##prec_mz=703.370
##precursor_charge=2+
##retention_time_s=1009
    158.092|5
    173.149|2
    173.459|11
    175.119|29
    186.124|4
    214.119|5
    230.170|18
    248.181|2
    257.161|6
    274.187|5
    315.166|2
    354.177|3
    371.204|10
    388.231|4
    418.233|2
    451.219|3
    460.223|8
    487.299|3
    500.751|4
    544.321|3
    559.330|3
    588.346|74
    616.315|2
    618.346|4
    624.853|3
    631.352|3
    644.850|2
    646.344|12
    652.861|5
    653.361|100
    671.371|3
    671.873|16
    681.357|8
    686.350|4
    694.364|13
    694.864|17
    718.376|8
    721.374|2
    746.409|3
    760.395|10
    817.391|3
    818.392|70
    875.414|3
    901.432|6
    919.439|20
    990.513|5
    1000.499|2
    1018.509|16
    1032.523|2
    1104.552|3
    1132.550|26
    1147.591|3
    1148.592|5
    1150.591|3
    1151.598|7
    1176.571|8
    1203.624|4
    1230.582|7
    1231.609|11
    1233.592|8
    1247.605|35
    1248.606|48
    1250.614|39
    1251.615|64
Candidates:
#1 (tmt)-GMK(succ)GDTVNVR (prob. 0.90)
Formula: C55[13C]4H101N16[15N]O20S | Matched intensity: 49% | Bonds covered: 7 of 9 | From protein: Outer dense fiber protein 2 (ODF2, Q5BJF6) | Position in protein: 47-56
Interpreted peaks: y1-NH3+ = 158.09, y1+ = 175.12, internal VN-CO = 186.12, internal VN = 214.12, cleaved tag = 230.17, y2-NH3+ = 257.16, y2+ = 274.19, internal TVN = 315.17, y3-NH3+ = 371.20, y3+ = 388.23, b2+ = 418.23, b6-H2O++ = 451.22, b6++ = 460.22, y4+ = 487.30, b7-H2O++ = 500.75, y5+ = 588.35, b9++ = 616.32, a3+ = 618.35, b3+ = 646.34, parent-H2O++ = 694.36, parent-H2O++ 13C = 694.86, y7+ = 760.40, b5+ = 818.39, b6-H2O+ = 901.43, b6+ = 919.44, a7+ = 990.51, b7-H2O+ = 1000.50, b7+ = 1018.51, a8+ = 1104.55, b8+ = 1132.55, a9+ = 1203.62, b9+ = 1231.61

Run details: The sample was obtained from Homo sapiens. Proteins were digested with trypsin. Peptides were fragmented with HCD and the spectra were recorded on Orbitrap Fusion.